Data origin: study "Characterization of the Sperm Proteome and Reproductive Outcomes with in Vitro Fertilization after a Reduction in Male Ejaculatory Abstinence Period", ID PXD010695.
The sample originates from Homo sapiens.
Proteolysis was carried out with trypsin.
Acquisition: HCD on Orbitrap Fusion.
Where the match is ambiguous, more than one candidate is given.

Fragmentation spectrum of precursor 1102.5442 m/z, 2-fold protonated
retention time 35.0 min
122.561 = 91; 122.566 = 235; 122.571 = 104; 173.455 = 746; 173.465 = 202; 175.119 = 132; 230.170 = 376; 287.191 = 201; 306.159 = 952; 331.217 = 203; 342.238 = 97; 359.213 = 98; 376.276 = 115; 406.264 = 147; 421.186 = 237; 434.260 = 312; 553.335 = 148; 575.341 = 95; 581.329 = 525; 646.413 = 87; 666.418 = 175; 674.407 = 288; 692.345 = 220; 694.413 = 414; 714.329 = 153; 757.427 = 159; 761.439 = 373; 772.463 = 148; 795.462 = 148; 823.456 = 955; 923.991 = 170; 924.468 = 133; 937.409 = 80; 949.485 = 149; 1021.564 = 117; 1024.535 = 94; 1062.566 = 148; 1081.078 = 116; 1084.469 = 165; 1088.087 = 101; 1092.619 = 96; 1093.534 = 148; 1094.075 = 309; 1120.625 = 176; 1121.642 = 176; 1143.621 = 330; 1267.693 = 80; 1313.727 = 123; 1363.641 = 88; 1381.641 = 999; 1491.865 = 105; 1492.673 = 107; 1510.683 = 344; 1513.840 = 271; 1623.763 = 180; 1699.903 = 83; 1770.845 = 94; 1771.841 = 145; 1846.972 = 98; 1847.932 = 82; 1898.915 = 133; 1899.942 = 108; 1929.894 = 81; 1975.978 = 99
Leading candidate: (+229.16)-GFFIEPTVFSNVTDDMR [0.99]
Modified residues: a TMT 6/10/11-plex tag on the N-terminus; Formula: C97[13C]4H151N22[15N]O30S; Precursor error: -3.8 ppm; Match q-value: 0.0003; Species: Homo sapiens; Observed mass: 2203.074 Da; Stretches of unproven order: P6-T7, S10-D14
Annotation:
122.561 = 91 <?>; 122.566 = 235 <?>; 122.571 = 104 <?>; 173.455 = 746 <?>; 173.465 = 202 <?>; 175.119 = 132 <y1+>; 230.170 = 376 <whole tag>; 287.191 = 201 <b1+>; 306.159 = 952 <y2+>; 331.217 = 203 <?>; 342.238 = 97 <?>; 359.213 = 98 <?>; 376.276 = 115 <?>; 406.264 = 147 <a2+>; 421.186 = 237 <y3+>; 434.260 = 312 <b2+>; 553.335 = 148 <a3+>; 575.341 = 95 <?>; 581.329 = 525 <b3+>; 646.413 = 87 <?>; 666.418 = 175 <a4+>; 674.407 = 288 <?>; 692.345 = 220 <?>; 694.413 = 414 <b4+>; 714.329 = 153 <?>; 757.427 = 159 <?>; 761.439 = 373 <?>; 772.463 = 148 <?>; 795.462 = 148 <a5+>; 823.456 = 955 <b5+>; 923.991 = 170 <?>; 924.468 = 133 <?>; 937.409 = 80 <y8+>; 949.485 = 149 <?>; 1021.564 = 117 <b7+>; 1024.535 = 94 <?>; 1062.566 = 148 <?>; 1081.078 = 116 <?>; 1084.469 = 165 <y9+>; 1088.087 = 101 <?>; 1092.619 = 96 <?>; 1093.534 = 148 <p-H2O++>; 1094.075 = 309 <?>; 1120.625 = 176 <b8+>; 1121.642 = 176 <?>; 1143.621 = 330 <?>; 1267.693 = 80 <b9+>; 1313.727 = 123 <?>; 1363.641 = 88 <y12-H2O+>; 1381.641 = 999 <y12+>; 1491.865 = 105 <?>; 1492.673 = 107 <y13-H2O+>; 1510.683 = 344 <y13+>; 1513.840 = 271 <?>; 1623.763 = 180 <y14+>; 1699.903 = 83 <?>; 1770.845 = 94 <y15+>; 1771.841 = 145 <y15+ M+1>; 1846.972 = 98 <?>; 1847.932 = 82 <?>; 1898.915 = 133 <?>; 1899.942 = 108 <?>; 1929.894 = 81 <?>; 1975.978 = 99 <?>